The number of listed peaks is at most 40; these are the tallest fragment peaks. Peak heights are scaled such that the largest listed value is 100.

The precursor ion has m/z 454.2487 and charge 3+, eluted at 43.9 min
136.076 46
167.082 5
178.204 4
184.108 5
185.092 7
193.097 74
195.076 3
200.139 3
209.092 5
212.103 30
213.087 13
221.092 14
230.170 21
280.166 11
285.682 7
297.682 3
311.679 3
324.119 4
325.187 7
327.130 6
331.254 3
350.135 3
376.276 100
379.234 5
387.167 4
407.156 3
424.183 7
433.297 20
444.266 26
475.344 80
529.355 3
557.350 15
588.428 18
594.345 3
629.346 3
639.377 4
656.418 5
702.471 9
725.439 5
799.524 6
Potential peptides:
- GYEPDPNIVK(tmt) | 0.99
Modified residues: a TMT 6/10/11-plex tag on K10
Elemental formula: C59[13C]4H98N13[15N]O19
Monoisotopic mass: 1359.7237 Da
Bonds covered: 7 of 9
Order taken from the database: G1-Y2, P4-D5
Peak annotations:
136.08 → imm Y
184.11 → internal-PN-28
185.09 → internal-PD-28
193.10 → a2
212.10 → internal-PN
213.09 → internal-PD
221.09 → b2
230.17 → whole tag
325.19 → internal-PNI
327.13 → internal-DPN
350.14 → b3
376.28 → y1
424.18 → internal-PDPN
475.34 → y2
588.43 → y3
702.47 → y4
799.52 → y5

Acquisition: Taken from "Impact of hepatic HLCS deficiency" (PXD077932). Biological source: Mus musculus. Experimental condition: run type: fraction series; material: liver; genotype: Hlcs floxed; time: 24 h fasted; tmt mix: eGFP-injected control and iCre-injected Hlcs liver knockout; fraction: 7. Proteolytic enzyme: trypsin. Fragmentation was carried out by HCD, with Orbitrap Fusion Lumos as the instrument.